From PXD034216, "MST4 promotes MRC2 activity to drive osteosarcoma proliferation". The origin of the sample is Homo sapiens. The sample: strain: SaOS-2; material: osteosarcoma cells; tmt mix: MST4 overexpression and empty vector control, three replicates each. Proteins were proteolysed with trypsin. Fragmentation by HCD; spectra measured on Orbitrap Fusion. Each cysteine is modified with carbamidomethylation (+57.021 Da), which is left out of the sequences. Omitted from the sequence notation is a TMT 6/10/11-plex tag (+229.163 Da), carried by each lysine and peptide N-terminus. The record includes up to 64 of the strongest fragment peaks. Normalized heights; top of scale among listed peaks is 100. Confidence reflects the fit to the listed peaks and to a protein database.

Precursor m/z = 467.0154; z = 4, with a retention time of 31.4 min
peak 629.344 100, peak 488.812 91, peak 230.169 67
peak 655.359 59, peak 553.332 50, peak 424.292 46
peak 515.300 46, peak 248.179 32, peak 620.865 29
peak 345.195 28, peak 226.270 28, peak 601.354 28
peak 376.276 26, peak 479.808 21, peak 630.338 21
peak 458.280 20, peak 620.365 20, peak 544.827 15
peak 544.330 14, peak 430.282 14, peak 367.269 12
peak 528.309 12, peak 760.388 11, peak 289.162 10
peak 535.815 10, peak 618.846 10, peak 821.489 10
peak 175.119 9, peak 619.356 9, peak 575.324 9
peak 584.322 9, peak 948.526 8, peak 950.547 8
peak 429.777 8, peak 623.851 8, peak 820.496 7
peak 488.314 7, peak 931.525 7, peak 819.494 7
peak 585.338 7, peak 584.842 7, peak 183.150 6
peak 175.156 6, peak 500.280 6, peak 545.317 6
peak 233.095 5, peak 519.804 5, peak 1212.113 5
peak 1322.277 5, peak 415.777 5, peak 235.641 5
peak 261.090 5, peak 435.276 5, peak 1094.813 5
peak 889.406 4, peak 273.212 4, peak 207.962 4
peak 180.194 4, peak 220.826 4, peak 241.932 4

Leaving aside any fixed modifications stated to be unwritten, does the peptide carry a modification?
No, there is none to report.

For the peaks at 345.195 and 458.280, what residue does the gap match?
That is a gap of 113.085, so it matches leucine or isoleucine (L/I) (residue mass 113.084).

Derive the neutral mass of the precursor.
Applying (m/z − 1.00728) × 4 yields 1864.032 Da.

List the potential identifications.
* DLGNMEENKK - 0.99

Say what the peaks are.
whole tag = 230.169, internal-ME-CO = 233.095, internal-ME = 261.090, b1 = 345.195, y2^2 = 367.269, y1 = 376.276, y3-NH3^2 = 415.777, y3^2 = 424.292, a2 = 430.282, b2 = 458.280, y4-H2O^2 = 479.808, y4^2 = 488.812, b3 = 515.300, y5-H2O^2 = 544.330, y5-H2O^2 13C = 544.827, y5^2 = 553.332, b4 = 629.344, b5 = 760.388

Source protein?
CD166 antigen (ALCAM, Q13740), residues 564 to 573.

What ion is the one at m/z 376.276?
The peak at m/z 376.276 is the ion y1, which here means the last residue (K), charge 1+.